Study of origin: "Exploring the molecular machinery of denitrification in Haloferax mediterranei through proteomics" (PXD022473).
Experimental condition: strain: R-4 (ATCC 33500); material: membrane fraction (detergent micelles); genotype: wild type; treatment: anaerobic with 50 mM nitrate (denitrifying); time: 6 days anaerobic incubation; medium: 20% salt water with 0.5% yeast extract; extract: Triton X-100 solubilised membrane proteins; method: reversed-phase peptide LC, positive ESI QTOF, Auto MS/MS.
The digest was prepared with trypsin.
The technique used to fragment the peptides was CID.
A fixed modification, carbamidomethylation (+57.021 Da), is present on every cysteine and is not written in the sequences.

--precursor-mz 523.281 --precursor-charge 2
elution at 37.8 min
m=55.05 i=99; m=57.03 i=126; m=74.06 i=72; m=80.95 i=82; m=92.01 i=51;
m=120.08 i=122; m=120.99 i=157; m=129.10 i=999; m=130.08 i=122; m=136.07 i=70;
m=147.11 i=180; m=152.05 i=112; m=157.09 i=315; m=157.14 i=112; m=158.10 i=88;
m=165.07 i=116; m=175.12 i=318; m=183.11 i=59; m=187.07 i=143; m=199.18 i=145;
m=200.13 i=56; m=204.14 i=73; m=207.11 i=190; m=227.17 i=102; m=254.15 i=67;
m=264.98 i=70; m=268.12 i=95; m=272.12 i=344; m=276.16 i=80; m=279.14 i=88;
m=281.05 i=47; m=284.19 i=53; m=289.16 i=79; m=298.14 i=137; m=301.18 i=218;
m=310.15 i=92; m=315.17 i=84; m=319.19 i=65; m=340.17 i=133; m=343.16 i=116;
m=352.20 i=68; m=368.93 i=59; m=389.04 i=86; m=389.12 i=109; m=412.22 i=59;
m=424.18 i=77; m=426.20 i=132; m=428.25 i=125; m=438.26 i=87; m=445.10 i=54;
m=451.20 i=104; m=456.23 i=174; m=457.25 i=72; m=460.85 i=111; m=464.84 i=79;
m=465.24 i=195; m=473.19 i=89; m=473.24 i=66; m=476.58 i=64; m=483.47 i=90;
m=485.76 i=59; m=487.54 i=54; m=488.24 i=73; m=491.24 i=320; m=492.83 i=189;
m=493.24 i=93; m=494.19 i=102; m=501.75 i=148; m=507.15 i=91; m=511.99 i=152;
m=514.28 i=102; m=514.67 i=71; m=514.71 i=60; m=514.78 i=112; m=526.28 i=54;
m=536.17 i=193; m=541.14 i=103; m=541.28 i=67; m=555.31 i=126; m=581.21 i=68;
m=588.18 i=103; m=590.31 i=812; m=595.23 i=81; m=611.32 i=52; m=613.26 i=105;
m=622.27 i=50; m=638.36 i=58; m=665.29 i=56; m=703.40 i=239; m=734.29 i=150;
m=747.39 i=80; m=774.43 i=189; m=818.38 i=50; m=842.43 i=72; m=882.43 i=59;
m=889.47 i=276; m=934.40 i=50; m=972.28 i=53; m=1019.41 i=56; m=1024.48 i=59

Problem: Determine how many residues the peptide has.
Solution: 11 residues.

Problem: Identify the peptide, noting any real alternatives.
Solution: GVDALVTGEGK
Estimated probability: 99%
Other contenders: none close

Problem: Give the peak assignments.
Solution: 147.11 y1, 204.14 y2, 491.24 y5, 590.31 y6, 703.40 y7, 352.20 y7(2+), 774.43 y8, 889.47 y9, 272.12 b3, 343.16 b4, 555.31 b6, 842.43 b9, 315.17 y3-H2O, 473.24 y5-H2O, 485.76 y10-H2O(2+), 638.36 b7-H2O, 129.10 a2, 514.28 parent-H2O(2+), 514.78 parent-NH3(2+), 74.06 immonium T

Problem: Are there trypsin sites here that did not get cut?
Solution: Zero.

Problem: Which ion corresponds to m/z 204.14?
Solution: The peak at m/z 204.14 comes from y2, that is, the last 2 residues (GK), charge 1+.